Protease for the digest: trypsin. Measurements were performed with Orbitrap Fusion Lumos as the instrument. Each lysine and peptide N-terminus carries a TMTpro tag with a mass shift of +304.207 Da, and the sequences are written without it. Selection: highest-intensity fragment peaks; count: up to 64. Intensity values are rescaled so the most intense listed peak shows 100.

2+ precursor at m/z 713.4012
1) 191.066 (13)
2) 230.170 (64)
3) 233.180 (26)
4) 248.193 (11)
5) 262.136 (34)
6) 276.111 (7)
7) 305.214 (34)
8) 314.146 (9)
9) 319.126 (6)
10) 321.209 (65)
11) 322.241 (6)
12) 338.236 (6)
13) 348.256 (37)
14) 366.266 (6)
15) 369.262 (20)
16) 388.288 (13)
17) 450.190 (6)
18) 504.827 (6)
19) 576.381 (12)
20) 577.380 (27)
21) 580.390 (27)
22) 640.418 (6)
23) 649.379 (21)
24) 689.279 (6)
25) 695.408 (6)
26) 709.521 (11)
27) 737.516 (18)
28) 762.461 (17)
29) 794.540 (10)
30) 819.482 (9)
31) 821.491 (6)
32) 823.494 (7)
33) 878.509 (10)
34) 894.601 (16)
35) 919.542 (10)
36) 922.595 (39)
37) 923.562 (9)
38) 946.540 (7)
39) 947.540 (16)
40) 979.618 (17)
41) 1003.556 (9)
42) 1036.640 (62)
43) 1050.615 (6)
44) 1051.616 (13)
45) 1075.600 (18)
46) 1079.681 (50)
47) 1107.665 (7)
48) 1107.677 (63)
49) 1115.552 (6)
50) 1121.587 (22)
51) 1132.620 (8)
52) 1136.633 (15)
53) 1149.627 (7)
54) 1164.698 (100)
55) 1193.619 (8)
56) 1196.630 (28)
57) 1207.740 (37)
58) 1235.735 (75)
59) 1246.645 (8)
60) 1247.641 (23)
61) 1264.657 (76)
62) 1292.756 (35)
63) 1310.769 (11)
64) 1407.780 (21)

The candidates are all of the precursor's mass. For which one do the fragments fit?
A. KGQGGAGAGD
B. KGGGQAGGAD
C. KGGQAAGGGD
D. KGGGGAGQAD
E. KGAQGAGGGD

A fits best. b and y ion matches: 12 for A, 8 for B, 7 for C, 5 for D and 6 for E.

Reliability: confident, 99%
Fragment assignments: y2 = 191.07; whole tag = 305.21; int(QGGA) = 314.15; y4 = 319.13; y9 = 689.28; a1 = 709.52; b1 = 737.52; b2 = 794.54; a3 = 894.60; b3 = 922.60; b4 = 979.62; b5 = 1036.64; a6 = 1079.68; b6 = 1107.68; b7 = 1164.70; a8 = 1207.74; b8 = 1235.74; b9 = 1292.76